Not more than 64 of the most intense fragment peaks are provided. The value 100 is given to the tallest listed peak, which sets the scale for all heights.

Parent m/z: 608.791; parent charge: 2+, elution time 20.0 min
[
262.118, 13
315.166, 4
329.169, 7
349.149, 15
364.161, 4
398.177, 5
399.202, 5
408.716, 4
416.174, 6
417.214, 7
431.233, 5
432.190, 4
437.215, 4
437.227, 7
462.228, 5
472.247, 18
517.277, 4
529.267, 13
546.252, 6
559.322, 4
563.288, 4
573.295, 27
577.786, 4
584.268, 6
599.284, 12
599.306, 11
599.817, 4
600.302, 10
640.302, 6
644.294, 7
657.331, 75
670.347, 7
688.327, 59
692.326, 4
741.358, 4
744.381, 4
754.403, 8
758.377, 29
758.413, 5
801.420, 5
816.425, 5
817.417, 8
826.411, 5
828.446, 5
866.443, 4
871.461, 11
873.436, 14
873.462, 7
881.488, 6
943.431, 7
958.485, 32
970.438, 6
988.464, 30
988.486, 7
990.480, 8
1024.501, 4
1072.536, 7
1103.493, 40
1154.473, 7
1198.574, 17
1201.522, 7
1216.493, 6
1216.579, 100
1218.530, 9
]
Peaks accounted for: 364.161: b_7-18^2 | 408.716: y_7^2 | 437.227: y_8^2 | 472.247: y_4 | 529.267: b_5 | 573.295: y_5 | 644.294: b_6 | 688.327: y_6 | 816.425: y_7 | 873.436: y_8 | 988.464: y_9 | 1103.493: y_10 | 1216.579: parent
Match: LDDGKDTPAER (99%)
PTMs: none
Chemical formula: C49H81N15O21
Theoretical neutral mass: 1215.5731 Da
Cleavages seen: 7 of 10
Organism: Escherichia coli
Termini: one end was not made by the enzyme
Residues the ladder does not order: P8-R11

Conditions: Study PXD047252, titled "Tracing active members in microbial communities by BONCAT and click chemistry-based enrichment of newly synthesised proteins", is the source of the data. Species in the dataset: Saccharomyces cerevisiae and Escherichia coli str. K-12 substr. W3110. Conditions of this sample: extract: newly synthesised protein eluate (amino acid-blocked streptavidin beads). Proteolytic enzyme: trypsin. Run on Bruker Daltonics timsTOF series.